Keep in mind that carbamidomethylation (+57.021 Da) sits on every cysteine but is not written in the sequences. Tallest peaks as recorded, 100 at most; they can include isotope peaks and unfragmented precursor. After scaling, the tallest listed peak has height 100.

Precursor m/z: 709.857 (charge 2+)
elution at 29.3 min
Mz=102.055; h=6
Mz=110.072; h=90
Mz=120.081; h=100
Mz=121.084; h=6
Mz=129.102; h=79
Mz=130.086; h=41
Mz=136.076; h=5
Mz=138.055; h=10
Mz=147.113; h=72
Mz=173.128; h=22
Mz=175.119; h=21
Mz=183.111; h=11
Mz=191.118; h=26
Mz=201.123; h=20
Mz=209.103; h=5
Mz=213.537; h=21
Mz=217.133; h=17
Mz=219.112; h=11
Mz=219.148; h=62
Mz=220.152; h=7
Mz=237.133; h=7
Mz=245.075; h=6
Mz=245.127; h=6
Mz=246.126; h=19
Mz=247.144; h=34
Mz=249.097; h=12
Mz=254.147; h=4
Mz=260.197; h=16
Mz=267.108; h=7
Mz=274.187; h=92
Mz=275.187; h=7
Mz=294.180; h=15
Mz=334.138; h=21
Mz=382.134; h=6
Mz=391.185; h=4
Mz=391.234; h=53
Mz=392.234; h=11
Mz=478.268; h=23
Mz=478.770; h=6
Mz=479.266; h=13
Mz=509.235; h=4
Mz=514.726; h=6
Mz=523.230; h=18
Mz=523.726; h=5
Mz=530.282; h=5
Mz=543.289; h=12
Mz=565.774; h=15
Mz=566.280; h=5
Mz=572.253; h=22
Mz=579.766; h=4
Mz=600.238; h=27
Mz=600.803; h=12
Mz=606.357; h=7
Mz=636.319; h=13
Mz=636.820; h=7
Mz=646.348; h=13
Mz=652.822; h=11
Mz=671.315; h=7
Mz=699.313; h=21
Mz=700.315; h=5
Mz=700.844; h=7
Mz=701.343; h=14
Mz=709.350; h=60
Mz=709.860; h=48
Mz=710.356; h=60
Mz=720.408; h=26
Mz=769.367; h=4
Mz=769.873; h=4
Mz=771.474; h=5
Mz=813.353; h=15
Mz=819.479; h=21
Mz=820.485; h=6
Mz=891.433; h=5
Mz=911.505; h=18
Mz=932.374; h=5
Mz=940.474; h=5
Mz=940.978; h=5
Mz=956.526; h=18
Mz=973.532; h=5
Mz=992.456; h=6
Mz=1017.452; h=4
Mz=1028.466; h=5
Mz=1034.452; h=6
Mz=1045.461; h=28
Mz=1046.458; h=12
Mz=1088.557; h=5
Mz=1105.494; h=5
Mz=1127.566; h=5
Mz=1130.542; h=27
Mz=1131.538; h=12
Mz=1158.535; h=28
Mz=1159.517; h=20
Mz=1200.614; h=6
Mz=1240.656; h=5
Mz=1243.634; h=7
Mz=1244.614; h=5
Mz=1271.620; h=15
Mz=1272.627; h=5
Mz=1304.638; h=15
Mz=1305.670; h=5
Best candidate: FADEHVNKSPFK, probability 99%
Mods: none
Chemical formula: C65H95N17O19
Calculated monoisotopic mass: 1417.6990 Da
Share of listed intensity explained: 55%
Backbone bonds with an ion: 11 of 11
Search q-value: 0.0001
Protein match: Uncharacterized protein (DPMN_118122, A0A9D4JN80)
Protein's organism: Dreissena polymorpha
Stretches of unproven order: none
Assigned peaks: 102.055 imm E; 110.072 imm H; 120.081 imm F; 121.084 imm F iso1; 129.102 y1-H2O; 130.086 y1-NH3; 147.113 y1; 191.118 a2; 217.133 internal PF-CO; 219.112 b2; 237.133 internal HV; 245.075 internal DE; 245.127 internal PF; 249.097 internal EH-H2O; 267.108 internal EH; 294.180 y2; 334.138 b3; 382.134 internal DEH; 391.234 y3; 392.234 y3 iso1; 478.268 y4; 543.289 y9++; 600.238 b5; 600.803 y10++; 606.357 y5; 636.319 y11++; 636.820 y11++ iso1; 671.315 a6; 699.313 b6; 700.315 b6 iso1; 700.844 prec-H2O++; 701.343 prec-NH3++; 709.860 prec++; 710.356 prec++ iso1; 720.408 y6; 813.353 b7; 819.479 y7; 820.485 y7 iso1; 956.526 y8; 1028.466 b9; 1200.614 y10; 1271.620 y11; 1272.627 y11 iso1

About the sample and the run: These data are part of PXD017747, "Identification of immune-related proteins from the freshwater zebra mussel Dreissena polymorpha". In terms of species, the sample is from Dreissena polymorpha. Digestion was done with trypsin. Recorded on Q Exactive HF.